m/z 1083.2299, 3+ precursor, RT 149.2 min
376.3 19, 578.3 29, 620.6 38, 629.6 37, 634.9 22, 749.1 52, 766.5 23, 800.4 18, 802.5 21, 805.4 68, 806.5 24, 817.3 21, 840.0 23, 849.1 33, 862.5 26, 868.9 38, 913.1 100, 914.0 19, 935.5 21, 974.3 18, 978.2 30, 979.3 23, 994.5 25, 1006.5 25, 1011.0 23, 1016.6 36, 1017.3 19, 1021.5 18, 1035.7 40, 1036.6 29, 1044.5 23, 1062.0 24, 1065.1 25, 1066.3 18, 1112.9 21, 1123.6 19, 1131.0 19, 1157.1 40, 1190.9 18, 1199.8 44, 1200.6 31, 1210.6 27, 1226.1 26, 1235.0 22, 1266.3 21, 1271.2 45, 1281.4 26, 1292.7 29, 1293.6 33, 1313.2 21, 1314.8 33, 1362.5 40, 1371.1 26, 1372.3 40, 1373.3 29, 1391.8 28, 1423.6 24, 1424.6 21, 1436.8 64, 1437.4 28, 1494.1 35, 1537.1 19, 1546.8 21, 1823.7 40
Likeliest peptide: (+229.16)-FEALAAHDALVELSGAMNTAAC(+125.05)SLMK(+229.16)
Probability: 99%
Formula: C136[13C]8H233N33[15N]2O43S3
Intensity explained: 36%
Bond coverage: 14 of 25
Source protein: Fumarate hydratase, mitochondrial (Fh, P97807)
Position in protein: 309-334
Taxon: Mus musculus
Observed mass: 3246.668 Da
Peak labels: y1 = 376.3 | y3 = 620.6 | y5 = 935.5 | y6 = 1006.5 | y9 = 1292.7 | y10 = 1423.6 | b9++ = 578.3 | b10++ = 634.9 | b12++ = 749.1 | b13++ = 805.4 | b14++ = 849.1 | b16++ = 913.1 | b18++ = 1035.7 | b21++ = 1157.1 | b22++ = 1271.2 | b23++ = 1314.8 | b24++ = 1371.1 | b14-H2O++ = 840.0 | y10 iso1 = 1424.6

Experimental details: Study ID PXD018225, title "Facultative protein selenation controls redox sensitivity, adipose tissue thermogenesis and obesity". Taxonomy: Mus musculus. Proteolysis was carried out with trypsin. The measurements used LTQ Orbitrap Velos as the mass spectrometer and CID for fragmentation. Fragments were measured at unit resolution, so match them within 0.5 m/z.